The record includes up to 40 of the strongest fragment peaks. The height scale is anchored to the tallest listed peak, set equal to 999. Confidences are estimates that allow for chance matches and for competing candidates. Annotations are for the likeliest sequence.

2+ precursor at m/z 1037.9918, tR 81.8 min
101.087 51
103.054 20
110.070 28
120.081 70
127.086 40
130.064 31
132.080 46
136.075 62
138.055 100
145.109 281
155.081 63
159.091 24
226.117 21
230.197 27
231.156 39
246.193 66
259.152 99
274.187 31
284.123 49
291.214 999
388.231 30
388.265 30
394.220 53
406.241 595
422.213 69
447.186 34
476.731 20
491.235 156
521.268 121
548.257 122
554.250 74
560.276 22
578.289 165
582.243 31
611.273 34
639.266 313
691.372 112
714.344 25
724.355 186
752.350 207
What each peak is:
127.086	PG-CO internal
136.075	Y immonium
145.109	tag ion
155.081	PG internal
159.091	W immonium
231.156	a1
259.152	b1
274.187	y1-NH3
284.123	PGE internal
291.214	y1
388.231	y2-H2O
394.220	a2
406.241	y2
422.213	b2
447.186	PGEY internal
521.268	y3
554.250	a3
560.276	y4-H2O
578.289	y4
582.243	b3
611.273	a4
639.266	b4
691.372	y5
724.355	a5
752.350	b5
Matches:
1) [iTRAQ4plex]-NYC[Carbamidomethyl]GLPGEYWLGN[Deamidated]DK[iTRAQ4plex] | 0.99
Modified residues: an iTRAQ 4-plex tag on the N-terminus, carbamidomethylation on C3, deamidation on N13 and an iTRAQ 4-plex tag on K15
Precursor mass error: -0.9 ppm
Intensity explained: 82%
Bond coverage: 10 of 14
Source protein: Fibrinogen beta chain (FGB, P02675)
Position in protein: 314-328
Order not fixed by the main ion series: P6-W10

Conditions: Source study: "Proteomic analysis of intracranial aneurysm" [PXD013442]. Organism(s): Homo sapiens. Recorded for this sample: material: brain vessel tissue; groups in itraq mix: control and three intracranial aneurysm subgroups (pooled). Protein cleavage by trypsin. For these measurements the instrument was LTQ Orbitrap and fragmentation was done by HCD.